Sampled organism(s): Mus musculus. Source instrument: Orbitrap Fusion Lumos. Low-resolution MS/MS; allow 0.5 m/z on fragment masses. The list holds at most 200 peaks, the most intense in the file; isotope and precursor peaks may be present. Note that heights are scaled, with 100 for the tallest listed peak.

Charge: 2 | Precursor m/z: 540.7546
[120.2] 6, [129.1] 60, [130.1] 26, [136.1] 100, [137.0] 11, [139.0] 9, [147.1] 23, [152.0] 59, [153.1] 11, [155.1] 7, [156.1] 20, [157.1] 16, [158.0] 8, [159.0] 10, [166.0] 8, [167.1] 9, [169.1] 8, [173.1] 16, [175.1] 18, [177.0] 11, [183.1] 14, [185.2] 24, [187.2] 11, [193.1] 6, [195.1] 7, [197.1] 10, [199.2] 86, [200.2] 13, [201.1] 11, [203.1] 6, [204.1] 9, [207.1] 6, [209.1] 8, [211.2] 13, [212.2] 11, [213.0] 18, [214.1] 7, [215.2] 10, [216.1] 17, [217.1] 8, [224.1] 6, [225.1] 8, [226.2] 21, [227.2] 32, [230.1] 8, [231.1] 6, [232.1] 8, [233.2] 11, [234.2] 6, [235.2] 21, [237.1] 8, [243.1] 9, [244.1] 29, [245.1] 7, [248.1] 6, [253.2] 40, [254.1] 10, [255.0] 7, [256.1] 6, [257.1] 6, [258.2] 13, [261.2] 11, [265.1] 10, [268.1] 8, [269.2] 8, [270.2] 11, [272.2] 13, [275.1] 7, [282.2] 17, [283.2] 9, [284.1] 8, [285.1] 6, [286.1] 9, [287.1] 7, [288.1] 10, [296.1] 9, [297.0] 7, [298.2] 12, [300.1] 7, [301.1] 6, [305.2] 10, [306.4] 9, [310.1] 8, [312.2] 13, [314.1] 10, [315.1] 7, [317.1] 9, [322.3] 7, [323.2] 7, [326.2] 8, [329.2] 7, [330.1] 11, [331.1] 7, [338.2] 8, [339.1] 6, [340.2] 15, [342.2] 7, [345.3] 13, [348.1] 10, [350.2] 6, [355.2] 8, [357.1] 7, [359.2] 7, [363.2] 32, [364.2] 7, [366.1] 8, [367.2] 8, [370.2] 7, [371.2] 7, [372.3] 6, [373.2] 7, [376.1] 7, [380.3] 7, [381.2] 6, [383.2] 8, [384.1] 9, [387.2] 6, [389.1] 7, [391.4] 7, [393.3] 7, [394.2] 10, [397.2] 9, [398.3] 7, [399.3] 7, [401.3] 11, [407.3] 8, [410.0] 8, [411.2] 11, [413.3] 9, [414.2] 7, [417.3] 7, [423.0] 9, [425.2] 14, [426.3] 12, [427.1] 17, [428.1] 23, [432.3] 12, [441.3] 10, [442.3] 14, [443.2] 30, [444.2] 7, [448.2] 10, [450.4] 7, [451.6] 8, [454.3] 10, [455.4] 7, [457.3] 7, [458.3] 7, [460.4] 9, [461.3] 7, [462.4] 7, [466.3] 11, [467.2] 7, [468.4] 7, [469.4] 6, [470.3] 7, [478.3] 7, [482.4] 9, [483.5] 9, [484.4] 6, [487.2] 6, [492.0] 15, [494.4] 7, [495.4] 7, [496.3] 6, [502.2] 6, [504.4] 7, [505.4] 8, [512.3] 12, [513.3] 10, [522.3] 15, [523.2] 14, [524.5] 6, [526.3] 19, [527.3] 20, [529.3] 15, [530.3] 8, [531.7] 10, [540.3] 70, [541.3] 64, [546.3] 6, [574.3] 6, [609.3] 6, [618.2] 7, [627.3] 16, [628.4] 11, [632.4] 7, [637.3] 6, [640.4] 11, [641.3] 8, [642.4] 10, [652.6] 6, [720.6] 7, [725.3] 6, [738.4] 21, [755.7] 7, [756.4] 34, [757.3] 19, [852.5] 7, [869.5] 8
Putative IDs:
  LIETYFS(+79.97)K (0.98)
Mods: phosphorylation on S7
Chemical formula: C48H74N9O17P
Precursor error: +0.6 ppm
Explained intensity: 20%
Species: Mus musculus
Measured neutral mass: 1079.495 Da
Labelled peaks:
147.1 y1
314.1 y2
725.3 y5
227.2 b2
457.3 b4
129.1 y1-H2O
216.1 y2-H3PO4
526.3 y4-H3PO4
627.3 y5-H3PO4
756.4 y6-H3PO4
869.5 y7-H3PO4
209.1 b2-H2O
338.2 b3-H2O
199.2 a2
363.2 y3-H3PO4 or y5 2+
531.7 precursor-H2O 2+
136.1 immonium Y
757.3 y6-H3PO4 isotope